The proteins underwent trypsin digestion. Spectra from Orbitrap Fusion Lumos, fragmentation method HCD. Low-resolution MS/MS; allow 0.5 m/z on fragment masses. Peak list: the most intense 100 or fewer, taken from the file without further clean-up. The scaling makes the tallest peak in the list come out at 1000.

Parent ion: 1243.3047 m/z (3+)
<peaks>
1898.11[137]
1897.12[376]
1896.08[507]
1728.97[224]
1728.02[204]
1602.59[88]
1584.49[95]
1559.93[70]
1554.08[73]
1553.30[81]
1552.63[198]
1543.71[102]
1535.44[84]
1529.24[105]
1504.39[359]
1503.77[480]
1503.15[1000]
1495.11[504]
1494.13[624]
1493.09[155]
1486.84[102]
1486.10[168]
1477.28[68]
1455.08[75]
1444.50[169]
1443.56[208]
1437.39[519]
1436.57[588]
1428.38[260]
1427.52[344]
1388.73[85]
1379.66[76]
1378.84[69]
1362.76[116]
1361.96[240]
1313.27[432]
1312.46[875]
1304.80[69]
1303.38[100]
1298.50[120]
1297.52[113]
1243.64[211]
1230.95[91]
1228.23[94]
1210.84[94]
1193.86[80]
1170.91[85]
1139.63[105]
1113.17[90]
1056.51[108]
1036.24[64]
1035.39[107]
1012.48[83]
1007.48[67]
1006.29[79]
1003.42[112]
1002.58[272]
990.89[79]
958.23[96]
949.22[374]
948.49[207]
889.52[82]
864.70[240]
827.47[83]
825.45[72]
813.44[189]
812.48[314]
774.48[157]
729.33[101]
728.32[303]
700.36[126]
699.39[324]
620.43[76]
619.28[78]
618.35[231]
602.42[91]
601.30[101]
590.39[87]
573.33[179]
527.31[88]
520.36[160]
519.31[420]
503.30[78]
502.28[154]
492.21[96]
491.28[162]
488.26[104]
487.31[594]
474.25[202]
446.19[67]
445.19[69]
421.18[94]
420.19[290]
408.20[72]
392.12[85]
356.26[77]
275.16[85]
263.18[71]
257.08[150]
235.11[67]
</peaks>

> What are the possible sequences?
#1 GSITSVQAVYVPADDLTDPAPATTFAHLDATTVLNR (99%)

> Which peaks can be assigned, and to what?
774.48	y7
889.52	y8
445.19	y8++
1002.58	y9
1139.63	y10
1210.84	y11
1559.93	y14
1728.02	y16
864.70	y16++
1896.08	y18
948.49	y18++
1006.29	y19++
1056.51	y20++
1113.17	y21++
1170.91	y22++
1228.23	y23++
1312.46	y25++
1361.96	y26++
1443.56	y27++
1493.09	y28++
1388.73	b14
1503.77	b15
1303.38	y25-H2O++
527.31	b6-H2O
825.45	b9-H2O
1003.42	y9 M+1
1728.97	y16 M+1
1897.12	y18 M+1

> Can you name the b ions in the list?
b14 and b15.

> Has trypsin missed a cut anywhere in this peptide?
No, none.

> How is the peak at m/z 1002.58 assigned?
The ion at m/z 1002.58 is y9, corresponding to the last 9 residues (LDATTVLNR), charge 1+.